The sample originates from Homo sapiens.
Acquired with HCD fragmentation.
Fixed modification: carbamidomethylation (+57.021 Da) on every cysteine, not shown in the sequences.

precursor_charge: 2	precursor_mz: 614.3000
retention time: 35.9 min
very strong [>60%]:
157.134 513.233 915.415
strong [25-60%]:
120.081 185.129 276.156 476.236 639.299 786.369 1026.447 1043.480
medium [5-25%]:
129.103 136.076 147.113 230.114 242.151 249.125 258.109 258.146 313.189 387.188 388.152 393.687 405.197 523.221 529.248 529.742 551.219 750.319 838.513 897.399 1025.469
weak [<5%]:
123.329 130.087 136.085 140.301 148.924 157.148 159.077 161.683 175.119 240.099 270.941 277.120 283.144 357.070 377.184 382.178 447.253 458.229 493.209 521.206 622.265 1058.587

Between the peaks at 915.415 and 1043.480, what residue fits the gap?
The match is glutamine (Q): gap 128.065, residue mass 128.059.

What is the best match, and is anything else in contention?
ALQEFYAEQ[+0.9840]K
Assignment confidence: secure

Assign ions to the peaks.
120.081 F immonium | 129.103 y1-H2O | 130.087 y1-NH3 | 136.076 Y immonium | 147.113 y1 | 157.134 a2 | 185.129 b2 | 230.114 int QE-CO | 240.099 int QE-H2O | 242.151 int LQ | 249.125 int EF-CO | 258.109 int QE | 258.146 y2-H2O | 276.156 y2 | 277.120 int EF | 313.189 b3 | 382.178 int FYA | 387.188 y3-H2O | 393.687 y6(2+) | 405.197 y3 | 458.229 y4-H2O | 476.236 y4 | 513.233 y8-H2O(2+) | 639.299 y5 | 786.369 y6 | 897.399 y7-H2O | 915.415 y7 | 1025.469 y8-H2O | 1026.447 y8-NH3 | 1043.480 y8

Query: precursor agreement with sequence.
The calculated m/z is 614.2982, so the error is +2.9 ppm.